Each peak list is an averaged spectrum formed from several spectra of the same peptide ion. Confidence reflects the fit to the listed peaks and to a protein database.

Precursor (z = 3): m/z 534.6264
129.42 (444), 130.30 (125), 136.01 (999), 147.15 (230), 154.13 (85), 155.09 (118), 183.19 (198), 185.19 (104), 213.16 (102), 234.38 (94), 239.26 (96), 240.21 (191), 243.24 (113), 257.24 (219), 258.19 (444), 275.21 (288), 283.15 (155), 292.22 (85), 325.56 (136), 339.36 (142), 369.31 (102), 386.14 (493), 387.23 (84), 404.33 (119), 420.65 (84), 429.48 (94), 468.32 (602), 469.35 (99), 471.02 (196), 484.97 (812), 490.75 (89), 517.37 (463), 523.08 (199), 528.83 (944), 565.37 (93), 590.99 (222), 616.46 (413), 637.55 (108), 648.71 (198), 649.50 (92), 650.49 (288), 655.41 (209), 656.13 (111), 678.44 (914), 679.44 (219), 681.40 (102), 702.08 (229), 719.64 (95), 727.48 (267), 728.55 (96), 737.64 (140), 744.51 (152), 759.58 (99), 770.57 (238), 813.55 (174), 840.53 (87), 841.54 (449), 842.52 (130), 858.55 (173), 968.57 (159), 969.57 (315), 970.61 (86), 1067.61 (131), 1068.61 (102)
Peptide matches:
  QAERPLYQVLEQK - 99%
Bonds covered: 10 of 12; Residues whose order the peaks leave open: P5-Y7
Explained peaks:
ion	m/z
y1	147.15
y2	275.21
y3	404.33
y4	517.37
y5	616.46
y6	744.51
y10²⁺	637.55
y11²⁺	702.08
y12²⁺	737.64
b4²⁺	243.24
b7	858.55
y2-H2O	257.24
y2-NH3	258.19
y6-NH3	727.48
b6-H2O²⁺	339.36
b8-H2O	968.57
b8-H2O²⁺	484.97
b9-H2O	1067.61
b10-H2O²⁺	590.99
b11-H2O²⁺	655.41
y11³⁺ or b4-NH3	468.32
p-H2O³⁺	528.83
immonium Y	136.01
b9-H2O M+1	1068.61

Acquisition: Sample organism: Zea mays. The technique used to fragment the peptides was HCD. MS2 resolution: low (0.5 m/z tolerance).